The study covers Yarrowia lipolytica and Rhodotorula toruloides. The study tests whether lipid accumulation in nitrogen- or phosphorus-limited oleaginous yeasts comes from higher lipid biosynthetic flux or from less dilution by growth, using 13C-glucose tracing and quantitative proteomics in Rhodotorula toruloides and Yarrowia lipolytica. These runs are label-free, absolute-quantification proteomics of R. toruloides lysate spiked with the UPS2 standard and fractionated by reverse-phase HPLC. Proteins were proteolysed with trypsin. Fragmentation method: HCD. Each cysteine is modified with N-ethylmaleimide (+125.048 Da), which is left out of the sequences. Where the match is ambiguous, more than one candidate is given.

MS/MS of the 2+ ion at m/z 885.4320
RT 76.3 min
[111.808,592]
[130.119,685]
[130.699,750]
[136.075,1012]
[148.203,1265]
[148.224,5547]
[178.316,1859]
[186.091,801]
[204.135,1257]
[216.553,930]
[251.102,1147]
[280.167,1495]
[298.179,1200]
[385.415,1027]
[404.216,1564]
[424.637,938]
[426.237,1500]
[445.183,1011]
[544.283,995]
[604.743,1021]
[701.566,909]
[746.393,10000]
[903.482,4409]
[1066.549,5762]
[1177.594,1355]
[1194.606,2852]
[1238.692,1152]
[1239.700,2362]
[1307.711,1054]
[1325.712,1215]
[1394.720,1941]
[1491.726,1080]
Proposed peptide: DYPSLQYGLDTIAEGK (confidence 0.90)
Modified residues: none
Formula: C79H120N18O28
Monoisotopic mass: 1768.8519 Da
Mass error: -1.4 ppm
Share of listed intensity explained: 56%
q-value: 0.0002
Order taken from the database: D1-Y2, S4-L5, G8-I12, A13-E14, G15-K16
Peak assignments: {"y14++": 746.393, "y10": 1066.549, "y9": 903.482, "y11": 1194.606, "y13": 1394.720, "y4": 404.216, "internal PSLQ": 426.237, "internal PSL-H2O": 280.167, "y2": 204.135, "internal PSL": 298.179, "a2": 251.102, "imm(Y)": 136.075}